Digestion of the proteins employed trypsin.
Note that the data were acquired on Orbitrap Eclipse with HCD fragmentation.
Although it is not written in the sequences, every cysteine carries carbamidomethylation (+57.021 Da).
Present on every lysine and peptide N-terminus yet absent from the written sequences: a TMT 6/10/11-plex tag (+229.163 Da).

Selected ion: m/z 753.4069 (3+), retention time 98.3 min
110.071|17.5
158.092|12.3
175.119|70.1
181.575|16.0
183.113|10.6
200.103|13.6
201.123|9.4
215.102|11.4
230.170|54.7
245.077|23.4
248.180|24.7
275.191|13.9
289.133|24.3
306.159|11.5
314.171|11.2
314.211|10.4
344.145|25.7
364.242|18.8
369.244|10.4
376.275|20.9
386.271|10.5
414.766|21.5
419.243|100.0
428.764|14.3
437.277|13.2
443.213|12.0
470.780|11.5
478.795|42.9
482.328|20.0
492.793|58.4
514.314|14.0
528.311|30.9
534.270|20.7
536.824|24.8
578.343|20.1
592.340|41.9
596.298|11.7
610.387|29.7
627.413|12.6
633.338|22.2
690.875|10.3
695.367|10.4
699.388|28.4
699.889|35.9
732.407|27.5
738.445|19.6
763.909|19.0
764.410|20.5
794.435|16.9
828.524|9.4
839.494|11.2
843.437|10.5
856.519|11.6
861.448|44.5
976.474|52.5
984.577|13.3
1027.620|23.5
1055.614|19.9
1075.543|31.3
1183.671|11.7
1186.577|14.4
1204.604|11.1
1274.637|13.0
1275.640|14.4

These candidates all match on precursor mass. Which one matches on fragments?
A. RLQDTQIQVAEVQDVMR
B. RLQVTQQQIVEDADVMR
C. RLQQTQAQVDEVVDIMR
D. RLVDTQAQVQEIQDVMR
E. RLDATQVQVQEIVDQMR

Candidate C. Matched fragment ions of the b and y series: 5 for A, 5 for B, 23 for C, 3 for D and 3 for E.

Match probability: 0.99
Ion assignments: y1-NH3 = 158.092, y1 = 175.119, int QA = 200.103, int VD = 215.102, cleaved tag = 230.170, int DE = 245.077, y2-NH3 = 289.133, y2 = 306.159, int VVD = 314.171, b3 2+ = 314.211, int VDE = 344.145, b1 = 386.271, y3 = 419.243, b5 2+ = 428.764, int VDEV = 443.213, b2-NH3 = 482.328, b6 2+ = 492.793, b7 2+ = 528.311, y4 = 534.270, b8 2+ = 592.340, b3-NH3 = 610.387, b3 = 627.413, y5 = 633.338, b10-NH3 2+ = 690.875, b10 2+ = 699.388, b10 2+ isotope = 699.889, y6 = 732.407, b4-NH3 = 738.445, b11 2+ = 763.909, b11 2+ isotope = 764.410, a5 = 828.524, b5-NH3 = 839.494, y7-H2O = 843.437, b5 = 856.519, y7 = 861.448, y8 = 976.474, b6 = 984.577, a7 = 1027.620, b7 = 1055.614, y9 = 1075.543, b8 = 1183.671, y10-NH3 = 1186.577, y11 = 1274.637, y11 isotope = 1275.640